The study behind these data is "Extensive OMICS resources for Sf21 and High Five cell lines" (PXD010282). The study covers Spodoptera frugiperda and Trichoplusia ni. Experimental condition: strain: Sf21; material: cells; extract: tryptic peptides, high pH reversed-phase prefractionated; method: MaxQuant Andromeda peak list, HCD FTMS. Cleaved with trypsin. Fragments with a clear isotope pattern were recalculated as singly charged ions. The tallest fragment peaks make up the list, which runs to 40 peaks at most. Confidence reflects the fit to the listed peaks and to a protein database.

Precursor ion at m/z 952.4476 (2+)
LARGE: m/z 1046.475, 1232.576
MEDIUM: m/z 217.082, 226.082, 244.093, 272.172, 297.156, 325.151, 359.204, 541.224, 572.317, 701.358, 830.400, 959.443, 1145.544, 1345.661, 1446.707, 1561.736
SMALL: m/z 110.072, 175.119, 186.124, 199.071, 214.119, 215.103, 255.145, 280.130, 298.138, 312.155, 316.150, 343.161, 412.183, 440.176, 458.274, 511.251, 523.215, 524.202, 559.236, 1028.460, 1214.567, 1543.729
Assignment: ENVDTLSVSEEENVSPR
Probability correct: 99%
Mods: none | Chemical formula: C77H126N22O34 | Monoisotopic mass: 1902.8807 Da | Error: -0.0 ppm | Backbone bonds with an ion: 15 of 16 | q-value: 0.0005 | Organism: Spodoptera frugiperda
Marked peaks: 1232.576 (y11); 1046.475 (y9); 1145.544 (y10); 244.093 (b2); 359.204 (y3); 1345.661 (y12); 272.172 (y2); 1561.736 (y14); 226.082 (b2-H2O); 541.224 (b5-H2O); 1446.707 (y13); 830.400 (y7); 959.443 (y8); 572.317 (y5); 325.151 (b3-H2O); 701.358 (y6); 217.082 (int(DT)); 175.119 (y1); 1214.567 (y11-H2O); 298.138 (int(VDT-H2O)); 343.161 (b3); 214.119 (int(NV)); 559.236 (b5); 316.150 (int(VDT)); 1543.729 (y14-H2O); 440.176 (b4-H2O); 1028.460 (y9-H2O); 199.071 (int(DT-H2O)); 186.124 (int(NV-CO)); 255.145 (y2-NH3); 458.274 (y4); 215.103 (int(VD))